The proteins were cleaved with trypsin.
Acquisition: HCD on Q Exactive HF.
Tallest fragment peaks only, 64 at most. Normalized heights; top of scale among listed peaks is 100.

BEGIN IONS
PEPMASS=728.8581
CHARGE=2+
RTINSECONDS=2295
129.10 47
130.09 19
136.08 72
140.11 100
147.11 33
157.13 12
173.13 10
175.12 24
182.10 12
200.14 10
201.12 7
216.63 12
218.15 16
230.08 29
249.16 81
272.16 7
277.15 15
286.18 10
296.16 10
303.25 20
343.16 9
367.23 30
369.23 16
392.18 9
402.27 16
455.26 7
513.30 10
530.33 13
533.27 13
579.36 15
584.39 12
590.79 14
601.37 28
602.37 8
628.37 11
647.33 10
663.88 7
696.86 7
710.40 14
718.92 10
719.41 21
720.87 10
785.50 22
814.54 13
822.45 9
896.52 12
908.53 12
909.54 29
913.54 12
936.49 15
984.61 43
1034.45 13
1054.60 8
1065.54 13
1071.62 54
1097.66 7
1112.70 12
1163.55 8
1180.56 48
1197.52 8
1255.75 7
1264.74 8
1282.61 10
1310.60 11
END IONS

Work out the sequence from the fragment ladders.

The precursor ion (m/z 728.8581, charge 2+) has a neutral mass of 1455.702 Da.

y series read C-terminus first; origin at water plus a proton (19.018):
y1 147.11: +128.09 = K
y 579.36: +432.25 = a stretch that the mass alone does not identify
y 822.45: +243.09 = a gap that fits D + Q, or E + N, or G + W (order open)
y 936.49: +114.04 = N
y 1065.54: +129.05 = E
y 1180.56: +115.02 = D
Last y ion to whole peptide (MH+): 276.15 = a gap that fits L/I + Y (order open)

Series: b; read from: N-terminus; start: a proton (1.007):
b2 277.15: +276.14 = a gap that fits L/I + Y (order open)
b3 392.18: +115.03 = D
b 1034.45: +642.27 = a stretch that the mass alone does not identify
b 1197.52: +163.07 = Y
b 1310.60: +113.08 = L/I
The gap from the last b ion to the whole peptide (MH+, less water) is 128.10, which corresponds to K

The complement of y 579.36 lies 156.09 from b 1034.45: R

Together the steps give [276.14]DEN[243.09]RYLK, with each open stretch written as its mass. Leu and Ile weigh the same, so both are written L.

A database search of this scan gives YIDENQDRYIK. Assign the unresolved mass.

YI weighs 276.147, for the gap of 276.14.
QD weighs 243.086, for the gap of 243.09.
Calculated mass 1455.699 Da; observed 1455.702 Da.

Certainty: high, 99%
What each peak is: {"y1-H2O": 129.10, "y1-NH3": 130.09, "Y immonium": 136.08, "y1": 147.11, "a2": 249.16, "b2": 277.15, "b3": 392.18, "y8^2": 533.27, "y4": 579.36, "y9^2": 590.79, "y10^2": 647.33, "y6": 822.45, "y7": 936.49, "b8": 1034.45, "y8": 1065.54, "y9-NH3": 1163.55, "y9": 1180.56, "b9": 1197.52, "a10": 1282.61, "b10": 1310.60}